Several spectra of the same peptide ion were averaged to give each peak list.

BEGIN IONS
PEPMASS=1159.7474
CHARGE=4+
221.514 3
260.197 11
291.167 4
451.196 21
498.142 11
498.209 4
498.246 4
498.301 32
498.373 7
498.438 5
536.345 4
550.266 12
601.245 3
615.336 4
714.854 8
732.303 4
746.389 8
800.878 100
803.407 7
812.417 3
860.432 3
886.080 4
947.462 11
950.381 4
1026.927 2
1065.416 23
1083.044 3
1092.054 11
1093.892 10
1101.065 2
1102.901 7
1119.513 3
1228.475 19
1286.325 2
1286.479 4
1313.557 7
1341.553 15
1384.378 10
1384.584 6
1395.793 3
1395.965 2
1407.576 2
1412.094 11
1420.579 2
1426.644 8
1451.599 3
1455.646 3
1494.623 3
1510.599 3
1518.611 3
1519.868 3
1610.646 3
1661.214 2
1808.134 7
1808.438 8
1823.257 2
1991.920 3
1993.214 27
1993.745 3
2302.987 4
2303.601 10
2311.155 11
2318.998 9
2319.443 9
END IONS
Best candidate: LSDSSC(+57.02)KSAYPGQITSN(+0.98)M(+15.99)FC(+57.02)AGYLEGGKDSC(+57.02)QGDSGGPVVC(+57.02)SGK 60%
Fragment assignments:
451.20: y_4
550.27: y_5
947.46: y_10
746.39: y_7
803.41: y_8
1384.58: b_25-NH3++
291.17: y_3
1119.51: y_12
860.43: y_9
1494.62: y_15

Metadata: The material is from Escherichia coli. Fragmentation used: HCD.